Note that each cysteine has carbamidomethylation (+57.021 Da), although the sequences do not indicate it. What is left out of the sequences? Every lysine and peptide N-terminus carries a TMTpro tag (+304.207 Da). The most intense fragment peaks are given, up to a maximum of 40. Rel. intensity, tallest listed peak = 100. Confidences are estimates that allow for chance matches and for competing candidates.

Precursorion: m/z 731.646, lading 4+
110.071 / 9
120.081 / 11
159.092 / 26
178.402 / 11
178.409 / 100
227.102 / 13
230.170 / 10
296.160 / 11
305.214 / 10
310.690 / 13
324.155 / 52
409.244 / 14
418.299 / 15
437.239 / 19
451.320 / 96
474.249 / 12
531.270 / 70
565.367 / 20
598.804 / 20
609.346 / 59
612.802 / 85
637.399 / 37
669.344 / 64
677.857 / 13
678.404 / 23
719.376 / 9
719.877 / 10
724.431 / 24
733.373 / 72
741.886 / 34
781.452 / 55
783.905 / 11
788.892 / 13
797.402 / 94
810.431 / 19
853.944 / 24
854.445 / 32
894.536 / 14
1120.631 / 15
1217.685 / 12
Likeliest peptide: TFAADHNYLQQLPPEIGSWK (near certain)
PTMs: only the fixed ones | Formula: C123[13C]14H205N29[15N]4O37 | Share of listed intensity explained: 76% | Cleavages seen: 14 of 19 | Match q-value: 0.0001 | Organism: Homo sapiens
Peak assignments:
110.071,immonium H
120.081,immonium F
159.092,immonium W
227.102,internal-PE
305.214,whole tag
310.690,y(2)-NH3^2
324.155,internal-PPE
437.239,internal-LPPE
451.320,y(1)
474.249,b(6)^2
531.270,b(7)^2
609.346,y(8)^2
612.802,b(8)^2
637.399,y(2)
669.344,b(9)^2
724.431,y(3)
733.373,b(10)^2
781.452,y(4)
788.892,b(11)-NH3^2
797.402,b(11)^2
810.431,b(5)
853.944,b(12)^2
854.445,b(12)^2 isotope
894.536,y(5)
1120.631,y(7)
1217.685,y(8)

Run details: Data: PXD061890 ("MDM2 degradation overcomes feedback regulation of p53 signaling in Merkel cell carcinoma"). The sample material stems from Homo sapiens. Cleavage enzyme: trypsin. Note that the data were acquired on Orbitrap Fusion Lumos with HCD fragmentation.